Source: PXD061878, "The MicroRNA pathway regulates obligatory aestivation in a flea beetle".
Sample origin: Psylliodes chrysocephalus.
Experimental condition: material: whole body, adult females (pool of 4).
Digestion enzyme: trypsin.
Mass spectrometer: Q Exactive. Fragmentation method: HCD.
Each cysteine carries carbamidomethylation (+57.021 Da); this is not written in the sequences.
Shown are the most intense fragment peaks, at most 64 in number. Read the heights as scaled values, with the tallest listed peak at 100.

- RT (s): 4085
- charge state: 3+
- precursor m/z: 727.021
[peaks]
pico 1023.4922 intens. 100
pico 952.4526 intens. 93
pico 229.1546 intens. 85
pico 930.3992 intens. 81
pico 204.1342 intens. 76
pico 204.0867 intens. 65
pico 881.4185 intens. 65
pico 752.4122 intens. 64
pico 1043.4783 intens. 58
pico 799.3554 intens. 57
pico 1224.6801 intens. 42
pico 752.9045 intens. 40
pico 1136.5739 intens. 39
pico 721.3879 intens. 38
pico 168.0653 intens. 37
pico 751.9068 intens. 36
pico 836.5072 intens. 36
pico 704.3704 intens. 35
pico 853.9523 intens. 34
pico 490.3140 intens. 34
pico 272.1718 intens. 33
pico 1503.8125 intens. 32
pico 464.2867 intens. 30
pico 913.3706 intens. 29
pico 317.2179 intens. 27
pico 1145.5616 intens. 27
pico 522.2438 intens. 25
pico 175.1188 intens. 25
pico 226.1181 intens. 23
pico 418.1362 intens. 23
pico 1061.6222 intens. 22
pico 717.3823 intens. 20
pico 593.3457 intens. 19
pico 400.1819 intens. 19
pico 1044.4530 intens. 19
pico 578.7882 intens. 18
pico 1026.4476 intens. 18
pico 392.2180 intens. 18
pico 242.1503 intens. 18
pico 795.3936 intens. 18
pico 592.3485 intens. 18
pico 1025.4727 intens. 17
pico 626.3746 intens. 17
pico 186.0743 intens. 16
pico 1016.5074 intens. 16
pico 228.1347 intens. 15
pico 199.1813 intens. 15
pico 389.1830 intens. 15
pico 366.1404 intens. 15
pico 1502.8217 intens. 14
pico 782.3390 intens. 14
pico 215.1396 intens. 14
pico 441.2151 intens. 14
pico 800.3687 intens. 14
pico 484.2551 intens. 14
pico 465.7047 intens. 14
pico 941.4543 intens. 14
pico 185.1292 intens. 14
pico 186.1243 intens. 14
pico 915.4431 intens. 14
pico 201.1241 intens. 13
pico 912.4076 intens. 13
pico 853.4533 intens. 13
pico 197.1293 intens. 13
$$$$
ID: IQGQNEEMLLAACEQFLGK, near certain
Formula: C93H151N25O31S2
Calculated mass: 2178.0449 Da
Share of listed intensity explained: 44%
Backbone bonds with an ion: 12 of 18
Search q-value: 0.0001
Protein: Band 7 domain-containing protein (PSYICH_LOCUS507, A0A9P0CGR8)
Location: 76-94
Residues whose order the peaks leave open: I1-Q2, G3-E7, G18-K19
Fragment annotation:
1023.49	y9
952.45	y8
930.40	b8
204.13	y2
881.42	y7
1043.48	b9
799.36	b7
1136.57	y10
721.39	y6
464.29	y4
913.37	b8-NH3
317.22	y3
418.14	internal-CEQ
1026.45	b9-NH3
242.15	b2
592.35	y5
1025.47	b9-H2O
782.34	b7-NH3
441.22	y7^2
185.13	internal-LA
186.12	y2-H2O